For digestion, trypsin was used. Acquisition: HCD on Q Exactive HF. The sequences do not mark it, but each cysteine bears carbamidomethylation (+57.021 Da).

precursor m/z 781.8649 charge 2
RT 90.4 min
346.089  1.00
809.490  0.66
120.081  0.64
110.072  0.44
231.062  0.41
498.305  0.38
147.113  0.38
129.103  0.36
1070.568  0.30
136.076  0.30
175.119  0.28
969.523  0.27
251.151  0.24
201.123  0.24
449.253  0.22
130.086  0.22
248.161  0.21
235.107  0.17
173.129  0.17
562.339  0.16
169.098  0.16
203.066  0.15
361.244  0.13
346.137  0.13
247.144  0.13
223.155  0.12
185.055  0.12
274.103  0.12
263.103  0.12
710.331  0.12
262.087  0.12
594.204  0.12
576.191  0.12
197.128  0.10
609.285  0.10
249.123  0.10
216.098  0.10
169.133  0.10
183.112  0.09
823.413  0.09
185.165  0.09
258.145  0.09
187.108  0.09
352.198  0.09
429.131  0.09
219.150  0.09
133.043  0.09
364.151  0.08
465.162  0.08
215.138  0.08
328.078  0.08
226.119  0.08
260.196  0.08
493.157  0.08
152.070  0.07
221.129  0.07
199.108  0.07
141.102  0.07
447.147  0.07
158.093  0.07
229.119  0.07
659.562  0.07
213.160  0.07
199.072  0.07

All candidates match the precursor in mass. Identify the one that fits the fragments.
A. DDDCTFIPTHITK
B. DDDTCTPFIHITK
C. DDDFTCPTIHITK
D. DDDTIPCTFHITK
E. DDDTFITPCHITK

The answer is C. Tally of matched b and y ions: 7 for A, 6 for B, 11 for C, 6 for D and 8 for E.

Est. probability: 99%
Assigned peaks:
- 346.09: b3
- 809.49: y7
- 120.08: Imm-F
- 110.07: Imm-H
- 231.06: b2
- 498.31: y4
- 147.11: y1
- 129.10: y1-H2O
- 1070.57: y9
- 969.52: y8
- 251.15: int IH
- 449.25: int PTIH
- 130.09: y1-NH3
- 248.16: y2
- 235.11: int DF-CO
- 562.34: int PTIHI
- 203.07: a2
- 361.24: y3
- 223.16: int IH-CO
- 263.10: int DF
- 262.09: int TC
- 594.20: b5
- 576.19: b5-H2O
- 197.13: int TI-H2O
- 249.12: int FT
- 352.20: int TIH
- 133.04: Imm-C(cam)
- 364.15: int DFT
- 465.16: a4
- 215.14: int TI
- 328.08: b3-H2O
- 493.16: b4
- 221.13: int FT-CO
- 199.11: int PT